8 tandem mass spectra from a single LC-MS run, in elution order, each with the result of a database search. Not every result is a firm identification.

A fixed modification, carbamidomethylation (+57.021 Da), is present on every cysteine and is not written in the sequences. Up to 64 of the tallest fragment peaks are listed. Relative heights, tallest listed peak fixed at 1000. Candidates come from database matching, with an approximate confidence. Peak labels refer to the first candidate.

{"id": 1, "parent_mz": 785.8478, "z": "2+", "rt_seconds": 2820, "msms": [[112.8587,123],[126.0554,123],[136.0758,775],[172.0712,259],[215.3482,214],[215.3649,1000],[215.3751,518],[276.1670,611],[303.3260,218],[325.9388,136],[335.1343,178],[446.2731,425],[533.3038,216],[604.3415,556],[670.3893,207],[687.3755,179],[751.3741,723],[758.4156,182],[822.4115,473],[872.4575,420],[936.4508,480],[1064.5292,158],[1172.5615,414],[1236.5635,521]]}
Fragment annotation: 136.08 [imm(Y)], 172.07 [b(2)], 276.17 [y(2)], 335.13 [b(3)], 446.27 [y(4)], 533.30 [y(5)], 604.34 [y(6)], 687.38 [y(7)-CH4SO], 751.37 [y(7)], 758.42 [y(8)-CH4SO], 822.41 [y(8)], 872.46 [y(9)-CH4SO], 936.45 [y(9)], 1172.56 [y(12)-CH4SO], 1236.56 [y(12)]
Proposed peptides:
* GNYGDQNAM(ox)ASGITR, high
* GNYGDQNAM(ox)ASGLTR, very low
Leucine and isoleucine cannot be told apart here.
Bonds covered: 9 of 14

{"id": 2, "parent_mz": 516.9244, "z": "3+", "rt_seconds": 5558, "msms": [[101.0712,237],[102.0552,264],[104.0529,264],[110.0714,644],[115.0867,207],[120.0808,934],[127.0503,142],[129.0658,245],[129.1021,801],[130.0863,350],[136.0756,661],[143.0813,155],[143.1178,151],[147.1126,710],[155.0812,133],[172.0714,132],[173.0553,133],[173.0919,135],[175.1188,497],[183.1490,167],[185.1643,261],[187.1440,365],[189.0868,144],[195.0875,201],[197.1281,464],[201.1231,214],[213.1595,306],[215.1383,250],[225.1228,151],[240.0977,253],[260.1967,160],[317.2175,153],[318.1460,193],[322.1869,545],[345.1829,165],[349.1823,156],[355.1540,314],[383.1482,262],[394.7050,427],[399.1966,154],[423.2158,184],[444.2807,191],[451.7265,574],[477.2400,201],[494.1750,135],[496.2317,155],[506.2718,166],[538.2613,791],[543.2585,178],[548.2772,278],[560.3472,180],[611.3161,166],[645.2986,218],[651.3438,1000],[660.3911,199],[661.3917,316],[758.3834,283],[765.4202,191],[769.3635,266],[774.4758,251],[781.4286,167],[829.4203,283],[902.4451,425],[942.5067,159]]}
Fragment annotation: 104.05 [imm(M)], 110.07 [imm(H)], 115.09 [a(2)], 129.10 [y(1)-H2O], 130.09 [y(1)-NH3], 143.08 [b(2)], 147.11 [y(1)], 399.20 [y(3)], 494.18 [b(5)], 645.30 [y(5)], 758.38 [y(6)], 765.42 [y(7)-CH4SO], 829.42 [y(7)], 942.51 [y(8)]
Proposed peptides:
* AAMM(diox)GLLALM(ox)VHDK, low
* AAM(diox)MGLLALM(ox)VHDK, very low
Same sequence; the site is what is uncertain.

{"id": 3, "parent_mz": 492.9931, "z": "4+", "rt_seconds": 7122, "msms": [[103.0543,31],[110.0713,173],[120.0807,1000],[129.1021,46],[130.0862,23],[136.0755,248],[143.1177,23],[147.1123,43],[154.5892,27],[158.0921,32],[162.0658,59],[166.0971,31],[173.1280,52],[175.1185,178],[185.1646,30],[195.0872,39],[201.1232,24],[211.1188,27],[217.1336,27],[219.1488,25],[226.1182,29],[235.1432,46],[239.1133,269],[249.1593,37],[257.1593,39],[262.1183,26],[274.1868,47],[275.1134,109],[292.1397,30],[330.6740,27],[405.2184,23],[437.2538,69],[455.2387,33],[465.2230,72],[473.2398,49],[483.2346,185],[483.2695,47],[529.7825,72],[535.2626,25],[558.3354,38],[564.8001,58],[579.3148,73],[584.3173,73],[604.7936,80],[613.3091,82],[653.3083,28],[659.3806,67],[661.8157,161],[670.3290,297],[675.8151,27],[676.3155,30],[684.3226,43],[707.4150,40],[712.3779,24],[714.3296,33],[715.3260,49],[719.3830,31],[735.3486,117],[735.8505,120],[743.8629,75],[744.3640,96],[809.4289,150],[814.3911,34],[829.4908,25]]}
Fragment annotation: 110.07 [imm(H)], 120.08 [imm(F)], 136.08 [imm(Y)], 158.09 [y(1)-NH3], 175.12 [y(1)], 211.12 [a(2)], 226.12 [int(PQ)], 239.11 [b(2)], 257.16 [y(2)-NH3], 262.12 [int(FN)], 274.19 [y(2)], 405.22 [y(6)++], 437.25 [y(3)], 455.24 [a(4)], 465.22 [b(4)-H2O], 483.23 [b(4)], 483.27 [y(7)++], 564.80 [y(8)++], 584.32 [y(4)], 604.79 [y(9)-NH3++], 613.31 [y(9)++], 661.82 [y(10)-NH3++], 670.33 [y(10)++], 684.32 [b(11)-H2O++], 712.38 [y(5)], 735.35 [y(11)-NH3++], 735.85 [y(11)-NH3++ 13C], 743.86 [y(11)++], 744.36 [y(11)++ 13C], 809.43 [y(6)]
Proposed peptides:
* HTPFFNN(-nh3)YRPQFYVR, moderate

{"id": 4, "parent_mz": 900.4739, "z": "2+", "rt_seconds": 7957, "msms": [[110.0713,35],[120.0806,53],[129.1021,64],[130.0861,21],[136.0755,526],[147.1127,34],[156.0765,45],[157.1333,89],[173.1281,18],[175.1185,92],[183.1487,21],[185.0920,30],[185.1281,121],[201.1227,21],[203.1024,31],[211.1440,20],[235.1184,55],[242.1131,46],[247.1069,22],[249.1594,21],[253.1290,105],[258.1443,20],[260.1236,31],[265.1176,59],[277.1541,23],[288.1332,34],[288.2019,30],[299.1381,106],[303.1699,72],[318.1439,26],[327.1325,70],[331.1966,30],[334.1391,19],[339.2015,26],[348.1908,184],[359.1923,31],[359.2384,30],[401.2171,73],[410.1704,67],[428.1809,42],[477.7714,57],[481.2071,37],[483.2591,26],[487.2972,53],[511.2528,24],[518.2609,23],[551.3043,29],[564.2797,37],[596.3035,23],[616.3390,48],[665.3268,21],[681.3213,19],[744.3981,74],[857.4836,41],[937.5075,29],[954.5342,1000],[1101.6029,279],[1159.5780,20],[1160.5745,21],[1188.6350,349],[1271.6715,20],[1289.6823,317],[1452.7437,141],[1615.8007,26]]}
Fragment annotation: none made
Proposed peptides: none found

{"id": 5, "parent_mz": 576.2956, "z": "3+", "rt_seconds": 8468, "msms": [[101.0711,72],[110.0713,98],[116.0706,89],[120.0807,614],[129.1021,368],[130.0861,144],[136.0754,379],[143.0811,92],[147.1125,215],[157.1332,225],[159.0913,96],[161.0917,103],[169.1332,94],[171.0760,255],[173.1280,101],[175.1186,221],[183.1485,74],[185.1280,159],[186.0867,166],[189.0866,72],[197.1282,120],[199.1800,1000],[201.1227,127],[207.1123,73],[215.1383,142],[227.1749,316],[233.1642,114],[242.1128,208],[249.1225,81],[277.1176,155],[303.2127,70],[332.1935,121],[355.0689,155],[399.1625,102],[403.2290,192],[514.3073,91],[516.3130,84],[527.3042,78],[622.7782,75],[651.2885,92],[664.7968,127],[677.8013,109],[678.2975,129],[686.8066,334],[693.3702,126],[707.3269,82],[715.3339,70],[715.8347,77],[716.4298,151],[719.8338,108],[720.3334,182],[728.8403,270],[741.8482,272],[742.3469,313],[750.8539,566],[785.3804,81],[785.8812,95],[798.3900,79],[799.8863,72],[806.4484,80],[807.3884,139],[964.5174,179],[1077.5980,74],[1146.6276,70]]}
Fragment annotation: 101.07 [imm(Q)], 129.10 [y(1)-H2O], 130.09 [y(1)-NH3], 147.11 [y(1)], 199.18 [a(2)], 227.17 [b(2)], 332.19 [y(3)], 403.23 [y(4)], 516.31 [y(5)], 715.33 [y(13)++], 715.83 [y(13)++ 13C], 716.43 [y(7)], 741.85 [y(14)-H2O++], 742.35 [y(14)-NH3++], 750.85 [y(14)++], 798.39 [y(15)-H2O++], 807.39 [y(15)++]
Proposed peptides:
* LIANMTDTISLIAGQK plus a calcium ion in place of two protons (+37.947 Da), site not determined, high

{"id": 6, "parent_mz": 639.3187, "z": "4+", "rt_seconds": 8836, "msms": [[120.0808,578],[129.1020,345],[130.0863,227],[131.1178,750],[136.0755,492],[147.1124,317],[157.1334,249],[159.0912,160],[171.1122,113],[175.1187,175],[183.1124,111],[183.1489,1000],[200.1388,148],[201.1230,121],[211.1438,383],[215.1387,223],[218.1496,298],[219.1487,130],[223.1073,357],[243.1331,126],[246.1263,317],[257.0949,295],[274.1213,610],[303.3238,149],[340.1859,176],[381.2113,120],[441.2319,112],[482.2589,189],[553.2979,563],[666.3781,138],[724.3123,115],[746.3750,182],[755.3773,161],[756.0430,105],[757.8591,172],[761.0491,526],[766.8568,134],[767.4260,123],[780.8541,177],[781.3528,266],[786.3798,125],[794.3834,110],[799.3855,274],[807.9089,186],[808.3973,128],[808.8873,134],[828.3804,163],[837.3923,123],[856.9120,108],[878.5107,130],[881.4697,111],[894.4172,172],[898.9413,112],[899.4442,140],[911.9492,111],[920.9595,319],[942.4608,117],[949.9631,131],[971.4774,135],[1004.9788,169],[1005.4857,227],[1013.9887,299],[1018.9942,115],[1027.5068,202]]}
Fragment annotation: 129.10 [y(1)-H2O], 130.09 [y(1)-NH3], 136.08 [imm(Y)], 147.11 [y(1)], 200.14 [y(2)-H2O], 201.12 [y(2)-NH3], 218.15 [y(2)], 246.13 [a(2)], 274.12 [b(2)], 340.19 [int(PIE)], 381.21 [y(3)], 441.23 [int(PIET)], 482.26 [y(4)], 553.30 [y(5)], 666.38 [y(6)], 767.43 [y(7)], 881.47 [y(8)], 911.95 [y(17)-H2O++], 920.96 [y(17)++], 971.48 [y(18)++]
Proposed peptides:
* ICPIETPEGQNIGLINTLATYAK and a calcium ion in place of two protons (+37.947 Da), position not fixed by the fragments, high

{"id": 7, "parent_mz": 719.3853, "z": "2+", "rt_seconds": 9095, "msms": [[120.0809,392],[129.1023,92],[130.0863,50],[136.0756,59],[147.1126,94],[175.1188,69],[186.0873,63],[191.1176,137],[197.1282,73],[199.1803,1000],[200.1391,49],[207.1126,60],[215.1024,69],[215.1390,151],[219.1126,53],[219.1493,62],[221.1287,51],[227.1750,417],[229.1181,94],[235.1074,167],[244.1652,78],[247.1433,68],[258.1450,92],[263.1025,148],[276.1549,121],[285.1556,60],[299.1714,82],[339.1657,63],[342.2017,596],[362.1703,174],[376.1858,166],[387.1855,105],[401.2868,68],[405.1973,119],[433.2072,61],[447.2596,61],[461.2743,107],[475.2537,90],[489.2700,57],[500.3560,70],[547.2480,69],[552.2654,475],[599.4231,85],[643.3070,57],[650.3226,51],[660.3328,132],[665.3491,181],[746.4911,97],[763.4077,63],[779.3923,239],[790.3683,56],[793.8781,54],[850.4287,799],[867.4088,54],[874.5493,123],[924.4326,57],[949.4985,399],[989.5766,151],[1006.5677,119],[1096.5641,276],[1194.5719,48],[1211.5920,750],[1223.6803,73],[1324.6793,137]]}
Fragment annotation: none made
Proposed peptides: no reliable match

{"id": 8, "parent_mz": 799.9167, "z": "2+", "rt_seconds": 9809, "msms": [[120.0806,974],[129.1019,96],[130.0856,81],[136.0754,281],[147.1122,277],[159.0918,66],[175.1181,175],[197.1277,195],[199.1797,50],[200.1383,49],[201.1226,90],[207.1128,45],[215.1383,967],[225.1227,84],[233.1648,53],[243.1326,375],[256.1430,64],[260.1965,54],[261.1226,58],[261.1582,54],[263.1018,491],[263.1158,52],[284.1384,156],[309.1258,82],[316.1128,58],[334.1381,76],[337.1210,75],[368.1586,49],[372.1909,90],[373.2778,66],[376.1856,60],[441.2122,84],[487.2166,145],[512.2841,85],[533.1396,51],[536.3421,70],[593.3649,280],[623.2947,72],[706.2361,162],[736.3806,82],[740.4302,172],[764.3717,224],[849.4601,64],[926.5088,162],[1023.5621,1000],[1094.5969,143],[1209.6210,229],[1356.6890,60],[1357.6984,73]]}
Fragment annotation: 120.08 [imm(F)], 129.10 [y(1)-H2O], 130.09 [y(1)-NH3], 136.08 [imm(Y)], 147.11 [y(1)], 159.09 [imm(W)], 215.14 [a(2)], 225.12 [b(2)-H2O], 233.16 [int(LF-CO)], 243.13 [b(2)], 256.14 [int(PW-CO)], 260.20 [y(2)], 261.16 [int(LF)], 263.10 [int(FD)], 284.14 [int(PW)], 334.14 [int(FDA)], 368.16 [int(FGY)], 372.19 [b(3)-H2O], 373.28 [y(3)], 376.19 [int(LFD)], 487.22 [b(4)-H2O], 512.28 [y(8)++], 536.34 [y(4)], 593.36 [y(5)], 740.43 [y(6)], 764.37 [int(PWFGYL)], 926.51 [y(7)], 1023.56 [y(8)], 1094.60 [y(9)], 1209.62 [y(10)], 1356.69 [y(11)], 1357.70 [y(11) 13C]
Proposed peptides:
* Q(deam)LFDAPWFGYLLK, high
Bonds covered: 11 of 12

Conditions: The sample: organism: microbial mat metagenome (Epsilon- and Gammaproteobacteria); material: filamentous microbial biofilm; setting: shallow-water marine gas vent, about 3 m depth; extract: total protein, Laemmli buffer and urea, in-gel trypsin digest; method: label-free nanoLC-MS/MS, C18, Q Exactive HF, data-dependent acquisition. The proteins were cleaved with trypsin.